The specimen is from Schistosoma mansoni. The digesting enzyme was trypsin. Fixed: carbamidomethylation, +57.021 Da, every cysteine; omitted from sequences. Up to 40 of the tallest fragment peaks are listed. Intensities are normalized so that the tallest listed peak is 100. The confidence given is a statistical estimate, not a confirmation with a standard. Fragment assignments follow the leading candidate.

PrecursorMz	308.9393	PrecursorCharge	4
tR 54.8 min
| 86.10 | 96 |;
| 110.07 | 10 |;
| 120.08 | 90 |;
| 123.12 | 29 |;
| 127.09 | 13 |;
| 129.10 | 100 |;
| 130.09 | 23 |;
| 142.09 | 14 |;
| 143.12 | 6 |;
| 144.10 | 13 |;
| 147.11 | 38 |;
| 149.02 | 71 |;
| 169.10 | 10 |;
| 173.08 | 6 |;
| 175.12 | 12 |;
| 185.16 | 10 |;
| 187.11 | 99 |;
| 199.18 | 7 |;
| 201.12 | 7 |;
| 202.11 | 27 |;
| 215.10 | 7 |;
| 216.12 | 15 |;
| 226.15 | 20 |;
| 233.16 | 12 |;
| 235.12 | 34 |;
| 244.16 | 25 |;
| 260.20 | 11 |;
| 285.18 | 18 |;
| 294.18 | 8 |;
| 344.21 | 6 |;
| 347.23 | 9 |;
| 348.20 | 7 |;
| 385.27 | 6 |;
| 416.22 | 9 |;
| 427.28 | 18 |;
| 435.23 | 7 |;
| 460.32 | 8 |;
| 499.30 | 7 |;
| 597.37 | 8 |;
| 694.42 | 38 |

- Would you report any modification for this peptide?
  Nope.

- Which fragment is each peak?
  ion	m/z
imm(L/I)	86.10
imm(H)	110.07
y1-H2O	129.10
y1-NH3	130.09
y1	147.11
a2	187.11
b2	215.10
y2	260.20
y3	347.23
int PHIS	435.23
y5	597.37
y6	694.42

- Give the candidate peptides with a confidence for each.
  VDVPKPHISIK (prob. 0.99)

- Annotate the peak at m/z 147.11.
  Peak m/z 147.11 -> y1: the last residue (K), charge 1+.

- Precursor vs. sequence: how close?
  The calculated m/z comes out at 308.9395, for an error of -0.6 ppm.